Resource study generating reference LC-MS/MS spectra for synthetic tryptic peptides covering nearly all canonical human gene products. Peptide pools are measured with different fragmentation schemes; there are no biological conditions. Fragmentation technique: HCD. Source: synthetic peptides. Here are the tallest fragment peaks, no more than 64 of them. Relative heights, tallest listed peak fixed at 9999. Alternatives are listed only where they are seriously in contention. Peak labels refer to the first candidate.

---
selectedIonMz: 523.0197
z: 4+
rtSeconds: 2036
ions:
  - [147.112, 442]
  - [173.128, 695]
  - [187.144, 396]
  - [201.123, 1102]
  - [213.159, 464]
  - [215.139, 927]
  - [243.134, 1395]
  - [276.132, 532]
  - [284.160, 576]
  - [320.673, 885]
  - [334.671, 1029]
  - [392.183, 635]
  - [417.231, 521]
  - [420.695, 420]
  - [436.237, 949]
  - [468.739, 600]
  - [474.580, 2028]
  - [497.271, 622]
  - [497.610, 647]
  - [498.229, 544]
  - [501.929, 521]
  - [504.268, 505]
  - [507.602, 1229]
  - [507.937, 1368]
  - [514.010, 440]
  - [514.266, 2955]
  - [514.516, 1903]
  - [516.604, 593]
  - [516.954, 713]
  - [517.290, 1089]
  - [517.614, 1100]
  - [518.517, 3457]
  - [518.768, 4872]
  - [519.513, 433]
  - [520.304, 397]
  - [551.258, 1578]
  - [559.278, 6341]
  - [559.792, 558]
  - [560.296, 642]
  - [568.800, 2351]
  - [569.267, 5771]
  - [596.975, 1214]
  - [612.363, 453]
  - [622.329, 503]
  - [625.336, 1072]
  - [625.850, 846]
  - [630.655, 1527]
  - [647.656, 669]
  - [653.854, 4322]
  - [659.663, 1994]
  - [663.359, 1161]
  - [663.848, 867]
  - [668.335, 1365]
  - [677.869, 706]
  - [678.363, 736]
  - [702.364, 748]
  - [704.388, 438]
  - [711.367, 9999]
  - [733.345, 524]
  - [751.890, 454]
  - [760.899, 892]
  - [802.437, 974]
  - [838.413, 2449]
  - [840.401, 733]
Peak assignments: [(147.112, "y1"), (215.139, "internal LE-CO"), (243.134, "internal LE"), (276.132, "b6-H2O²⁺"), (334.671, "b7²⁺"), (392.183, "b8²⁺"), (417.231, "y10³⁺"), (420.695, "b9²⁺"), (436.237, "y11³⁺"), (474.580, "y12³⁺"), (498.229, "b5"), (507.602, "y13³⁺"), (507.937, "y13³⁺ M+1"), (518.517, "precursor-H2O⁴⁺"), (518.768, "precursor-NH3⁴⁺"), (551.258, "b6-H2O"), (559.792, "y9-H2O²⁺"), (560.296, "y15³⁺"), (568.800, "y9²⁺"), (569.267, "b6"), (622.329, "y17³⁺"), (625.336, "y10²⁺"), (653.854, "y11²⁺"), (668.335, "b7"), (702.364, "y12-H2O²⁺"), (711.367, "y12²⁺"), (751.890, "y13-H2O²⁺"), (760.899, "y13²⁺")]
Top candidate: SHSVSAVDGLEDKLDNFKK (confidence 0.99)
Mods: none
Formula: C90H145N25O32
Calculated mass: 2088.0487 Da
Share of listed intensity explained: 57%